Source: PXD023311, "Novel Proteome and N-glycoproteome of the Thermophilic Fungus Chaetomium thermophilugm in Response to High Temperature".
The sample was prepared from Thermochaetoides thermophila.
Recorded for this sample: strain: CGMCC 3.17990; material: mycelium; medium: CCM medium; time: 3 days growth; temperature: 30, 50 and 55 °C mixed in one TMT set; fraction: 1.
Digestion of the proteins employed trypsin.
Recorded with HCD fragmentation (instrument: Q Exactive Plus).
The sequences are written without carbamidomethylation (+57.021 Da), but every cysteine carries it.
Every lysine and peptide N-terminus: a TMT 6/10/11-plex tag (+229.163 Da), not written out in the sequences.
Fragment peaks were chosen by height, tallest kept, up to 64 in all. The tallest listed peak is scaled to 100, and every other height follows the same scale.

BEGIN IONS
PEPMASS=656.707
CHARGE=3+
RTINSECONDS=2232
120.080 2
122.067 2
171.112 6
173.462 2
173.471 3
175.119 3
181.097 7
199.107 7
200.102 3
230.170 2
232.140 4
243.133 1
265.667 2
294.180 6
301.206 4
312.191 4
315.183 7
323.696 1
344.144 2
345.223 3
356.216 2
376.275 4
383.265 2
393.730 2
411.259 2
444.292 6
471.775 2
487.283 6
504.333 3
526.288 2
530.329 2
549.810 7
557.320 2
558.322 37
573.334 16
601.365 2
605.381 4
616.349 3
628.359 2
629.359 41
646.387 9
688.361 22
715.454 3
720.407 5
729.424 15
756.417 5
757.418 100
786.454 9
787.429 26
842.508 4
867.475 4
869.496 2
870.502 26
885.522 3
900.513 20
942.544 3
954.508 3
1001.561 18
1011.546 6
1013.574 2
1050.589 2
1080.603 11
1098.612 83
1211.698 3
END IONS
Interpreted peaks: y1 +R (175.119) | y2 +G (232.140) | y3 +L (345.223) | y4 +V (444.292) | y5 +E (573.334) | y6 +D (688.361) | y7 +V (787.429) | y8 +L (900.513) | y9 +T (1001.561) | y10 +P (1098.612) | y10²⁺ (549.810) | y11 +I (1211.698) | b1 +A (301.206) | b2 +W (487.283) | b3 +A (558.322) | b4 +A (629.359) | b5 +Q (757.418) | b6 +I (870.502) | y10-H2O (1080.603) | b8-H2O (1050.589) | a3 (530.329) | a4 (601.365) | a5 (729.424) | a6 (842.508) | int LG (171.112) | int PT-H2O (181.097) | int PT (199.107) | int AQ (200.102) | int IPT-H2O (294.180) | int IPT (312.191) | int VDE (344.144) | int PTLV (411.259) | int PTLVD (526.288) | tag ion (230.170)
First choice: AWAAQIPTLVDEVLGR
Match probability: 0.99
Mods: only the fixed ones | Molecular formula: C87[13C]4H147N22[15N]O25 | Calculated monoisotopic mass: 1967.1043 Da | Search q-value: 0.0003 | Protein match: LEM-like domain-containing protein (CTHT_0059670, G0SET8) | Residues: 619-634 | Stretches of unproven order: none
Probable second peptide in the scan: EGVTLGVGASFDTQK (3+), giving y1 (376.275) | y2 (504.333) | y3 (605.381) | b4 (616.349) | y4 (720.407) | b6 (786.454) | y5 (867.475) | b7 (885.522) | b8 (942.544) | y6 (954.508) | b9 (1013.574)